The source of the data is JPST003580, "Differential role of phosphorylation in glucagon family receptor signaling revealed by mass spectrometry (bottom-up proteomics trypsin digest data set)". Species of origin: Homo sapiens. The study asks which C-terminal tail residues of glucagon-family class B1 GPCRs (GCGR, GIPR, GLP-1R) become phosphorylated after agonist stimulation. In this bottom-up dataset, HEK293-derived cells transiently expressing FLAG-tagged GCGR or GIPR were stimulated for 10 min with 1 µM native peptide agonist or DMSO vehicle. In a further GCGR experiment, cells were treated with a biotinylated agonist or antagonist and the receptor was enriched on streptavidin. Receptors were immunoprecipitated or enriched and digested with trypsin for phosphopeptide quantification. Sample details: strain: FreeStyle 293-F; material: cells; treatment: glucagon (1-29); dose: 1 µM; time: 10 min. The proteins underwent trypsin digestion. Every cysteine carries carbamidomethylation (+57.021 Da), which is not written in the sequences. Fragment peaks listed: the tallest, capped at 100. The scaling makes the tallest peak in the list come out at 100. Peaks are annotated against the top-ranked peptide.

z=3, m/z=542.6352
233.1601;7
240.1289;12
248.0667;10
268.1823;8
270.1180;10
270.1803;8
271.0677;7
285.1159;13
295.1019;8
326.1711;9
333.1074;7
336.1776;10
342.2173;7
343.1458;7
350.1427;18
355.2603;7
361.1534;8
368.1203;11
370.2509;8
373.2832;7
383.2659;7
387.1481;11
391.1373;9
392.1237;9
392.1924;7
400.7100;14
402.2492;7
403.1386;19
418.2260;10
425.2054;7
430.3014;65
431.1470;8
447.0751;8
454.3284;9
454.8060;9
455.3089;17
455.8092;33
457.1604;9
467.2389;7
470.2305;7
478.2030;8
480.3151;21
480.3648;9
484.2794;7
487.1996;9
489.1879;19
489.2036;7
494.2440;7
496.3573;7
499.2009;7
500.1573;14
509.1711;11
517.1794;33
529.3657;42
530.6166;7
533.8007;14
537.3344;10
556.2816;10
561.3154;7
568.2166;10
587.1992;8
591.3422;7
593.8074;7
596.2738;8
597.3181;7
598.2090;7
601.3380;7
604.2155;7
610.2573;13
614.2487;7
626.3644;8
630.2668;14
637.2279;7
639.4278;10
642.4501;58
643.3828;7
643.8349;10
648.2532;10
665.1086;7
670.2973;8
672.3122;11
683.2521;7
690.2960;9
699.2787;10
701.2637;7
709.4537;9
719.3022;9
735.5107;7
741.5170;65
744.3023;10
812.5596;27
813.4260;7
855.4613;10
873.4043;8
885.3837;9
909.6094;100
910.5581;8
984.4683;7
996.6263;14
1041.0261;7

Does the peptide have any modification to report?
None to report.

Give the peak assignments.
373.2832 (y3), 430.3014 (y4), 529.3657 (y5), 642.4501 (y6), 741.5170 (y7), 812.5596 (y8), 909.6094 (y9), 455.3089 (y9²⁺), 996.6263 (y10), 517.1794 (b5), 630.2668 (b6), 885.3837 (b9), 984.4683 (b10), 500.1573 (b5-NH3), 699.2787 (b7-H2O), 489.1879 (a5), 270.1803 (int IVG), 361.1534 (int CLS), 383.2659 (int AVIV), 403.1386 (int AGNC), 480.3151 (int PAVIV), 537.3344 (int PAVIVG)

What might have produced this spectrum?
1) NAGNCLSPAVIVGLLK	confident, 99%

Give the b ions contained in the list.
b5, b6, b9 and b10.

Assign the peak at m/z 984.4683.
m/z 984.4683 is labelled b10, which refers to the first 10 residues (NAGNCLSPAV), charge 1+.

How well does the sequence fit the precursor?
By calculation the m/z is 542.6396, which means an error of -8.2 ppm.